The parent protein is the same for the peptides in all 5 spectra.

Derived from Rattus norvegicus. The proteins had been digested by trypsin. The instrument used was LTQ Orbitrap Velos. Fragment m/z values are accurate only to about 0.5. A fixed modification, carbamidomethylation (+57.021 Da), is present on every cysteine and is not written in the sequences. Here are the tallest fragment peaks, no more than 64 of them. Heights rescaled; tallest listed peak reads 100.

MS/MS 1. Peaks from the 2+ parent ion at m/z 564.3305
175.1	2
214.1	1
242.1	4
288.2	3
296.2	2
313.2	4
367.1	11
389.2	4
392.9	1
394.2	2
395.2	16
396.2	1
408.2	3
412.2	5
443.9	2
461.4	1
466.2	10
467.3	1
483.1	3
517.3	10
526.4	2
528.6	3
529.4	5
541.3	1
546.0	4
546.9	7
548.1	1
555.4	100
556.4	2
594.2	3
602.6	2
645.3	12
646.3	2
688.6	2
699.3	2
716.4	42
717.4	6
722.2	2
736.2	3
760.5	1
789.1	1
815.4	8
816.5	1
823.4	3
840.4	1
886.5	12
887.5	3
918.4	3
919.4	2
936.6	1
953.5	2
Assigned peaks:
175.1	y1
288.2	y2
389.2	y3
517.3	y4
645.3	y5
716.4	y6
815.4	y7
408.2	y7^2
886.5	y8
242.1	b2
313.2	b3
412.2	b4
483.1	b5
840.4	b8
953.5	b9
699.3	y6-NH3
395.2	b4-NH3
466.2	b5-NH3
594.2	b6-NH3
823.4	b8-NH3
555.4	precursor-H2O^2
396.2	b4-NH3 M+1
467.3	b5-NH3 M+1
646.3	y5 M+1
717.4	y6 M+1
816.5	y7 M+1
887.5	y8 M+1
Potential peptides:
- QLAVAQQTLR [99%]

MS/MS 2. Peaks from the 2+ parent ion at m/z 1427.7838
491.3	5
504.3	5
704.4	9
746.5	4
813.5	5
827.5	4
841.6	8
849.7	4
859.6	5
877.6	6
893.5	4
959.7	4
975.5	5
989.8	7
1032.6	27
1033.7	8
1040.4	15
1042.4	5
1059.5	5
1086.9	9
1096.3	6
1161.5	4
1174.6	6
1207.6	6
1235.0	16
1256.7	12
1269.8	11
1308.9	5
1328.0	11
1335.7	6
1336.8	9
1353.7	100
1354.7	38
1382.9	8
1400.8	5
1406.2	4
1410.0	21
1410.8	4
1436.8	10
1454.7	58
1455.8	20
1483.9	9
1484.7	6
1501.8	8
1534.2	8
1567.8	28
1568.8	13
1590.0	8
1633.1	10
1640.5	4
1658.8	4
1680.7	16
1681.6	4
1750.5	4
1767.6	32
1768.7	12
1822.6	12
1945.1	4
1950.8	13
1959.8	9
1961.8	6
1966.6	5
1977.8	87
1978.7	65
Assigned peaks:
504.3	y5
704.4	y7
975.5	y10
1032.6	y11
1256.7	y13
1353.7	y14
1454.7	y15
1567.8	y16
1680.7	y17
1767.6	y18
1977.8	y20
989.8	y20^2
1040.4	y21^2
1235.0	y24^2
1328.0	y26^2
877.6	b8
1174.6	b11
1400.8	b13
1501.8	b14
1950.8	b19
1335.7	y14-H2O
1436.8	y15-H2O
1269.8	b12-H2O
1382.9	b13-H2O
1483.9	b14-H2O
1059.5	a10
1033.7	y11 M+1
1354.7	y14 M+1
1455.8	y15 M+1
1484.7	b14-H2O M+1
1568.8	y16 M+1
1681.6	y17 M+1
1768.7	y18 M+1
1978.7	y20 M+1
Potential peptides:
- LSSVFIETPISLITPSHGASLSLGSNVK [99%]

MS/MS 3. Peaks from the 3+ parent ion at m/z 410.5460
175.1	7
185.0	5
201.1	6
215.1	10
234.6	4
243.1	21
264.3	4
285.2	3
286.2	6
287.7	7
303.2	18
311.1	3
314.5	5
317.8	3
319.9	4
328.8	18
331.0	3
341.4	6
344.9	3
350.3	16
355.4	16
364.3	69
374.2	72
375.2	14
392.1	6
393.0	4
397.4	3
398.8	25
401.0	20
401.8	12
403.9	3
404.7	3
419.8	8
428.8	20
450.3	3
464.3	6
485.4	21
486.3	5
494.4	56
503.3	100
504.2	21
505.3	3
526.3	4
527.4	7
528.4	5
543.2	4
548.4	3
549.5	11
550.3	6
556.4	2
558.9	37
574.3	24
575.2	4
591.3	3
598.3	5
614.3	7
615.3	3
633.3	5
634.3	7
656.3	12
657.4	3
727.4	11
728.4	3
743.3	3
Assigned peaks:
175.1	y1
303.2	y2
374.2	y3
503.3	y4
574.3	y5
287.7	y5^2
494.4	y8^2
558.9	y9^2
243.1	b2
527.4	b4
656.3	b5
328.8	b5^2
727.4	b6
364.3	b6^2
428.8	b7^2
286.2	y2-NH3
355.4	b6-H2O^2
215.1	a2
485.4	y8-H2O^2 or y4-H2O
375.2	y3 M+1
504.2	y4 M+1
575.2	y5 M+1
657.4	b5 M+1
728.4	b6 M+1
Potential peptides:
- LERQEAEAQR [99%]

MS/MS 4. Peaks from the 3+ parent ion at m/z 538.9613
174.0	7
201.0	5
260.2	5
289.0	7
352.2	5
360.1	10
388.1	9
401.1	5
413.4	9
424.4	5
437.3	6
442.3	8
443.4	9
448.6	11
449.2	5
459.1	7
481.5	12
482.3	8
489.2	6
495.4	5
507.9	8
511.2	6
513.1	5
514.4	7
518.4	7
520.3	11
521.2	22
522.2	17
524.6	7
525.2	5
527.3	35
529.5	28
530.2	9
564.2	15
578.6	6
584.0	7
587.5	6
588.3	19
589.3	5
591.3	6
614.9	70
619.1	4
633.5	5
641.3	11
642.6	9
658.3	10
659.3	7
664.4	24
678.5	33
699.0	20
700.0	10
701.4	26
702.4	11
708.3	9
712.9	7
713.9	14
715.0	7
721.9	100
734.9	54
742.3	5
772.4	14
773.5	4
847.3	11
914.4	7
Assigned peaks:
260.2	y2
588.3	y5
701.4	y6
437.3	y8^2
587.5	y11^2
708.3	y13^2
201.0	b2
513.1	b5
641.3	b6
742.3	b7
914.4	b9
514.4	b10^2
678.5	b13^2
734.9	b14^2
699.0	y13-H2O^2
413.4	b8-H2O^2
772.4	y7 or y14^2
589.3	y5 M+1
702.4	y6 M+1
Potential peptides:
- AELQAQTTALEQAIK [99%]

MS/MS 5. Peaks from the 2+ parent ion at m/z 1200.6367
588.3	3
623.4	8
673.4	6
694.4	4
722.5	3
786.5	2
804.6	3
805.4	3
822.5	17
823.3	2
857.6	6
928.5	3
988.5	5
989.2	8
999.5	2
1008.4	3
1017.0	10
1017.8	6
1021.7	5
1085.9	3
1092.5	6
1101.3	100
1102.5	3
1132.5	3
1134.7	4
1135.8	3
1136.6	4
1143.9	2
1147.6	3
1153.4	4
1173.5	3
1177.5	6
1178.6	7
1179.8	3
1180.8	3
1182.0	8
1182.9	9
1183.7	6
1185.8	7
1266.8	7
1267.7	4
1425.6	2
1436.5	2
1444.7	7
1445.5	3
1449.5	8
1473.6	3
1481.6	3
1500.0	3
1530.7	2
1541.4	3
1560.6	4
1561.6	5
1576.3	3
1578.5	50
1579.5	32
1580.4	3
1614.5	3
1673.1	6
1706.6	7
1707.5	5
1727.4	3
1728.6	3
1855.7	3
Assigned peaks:
673.4	y6
786.5	y7
857.6	y8
928.5	y9
1266.8	y13
1578.5	y17
1017.0	y22^2
1101.3	y24^2
623.4	b7
694.4	b8
822.5	b9
1134.7	b13
804.6	b9-H2O
823.3	b9 M+1
1135.8	b13 M+1
1267.7	y13 M+1
1579.5	y17 M+1
Potential peptides:
- AQPAGPTAQPGGTAPGLAALQALGER [99%]

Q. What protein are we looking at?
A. Filensin (Bfsp1, Q02435).

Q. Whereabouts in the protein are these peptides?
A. AQPAGPTAQPGGTAPGLAALQALGER (18-43), LERQEAEAQR (102-111), AELQAQTTALEQAIK (233-247), QLAVAQQTLR (287-296), LSSVFIETPISLITPSHGASLSLGSNVK (313-340).

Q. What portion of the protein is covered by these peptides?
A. 14% of the protein: 89 of 617 residues.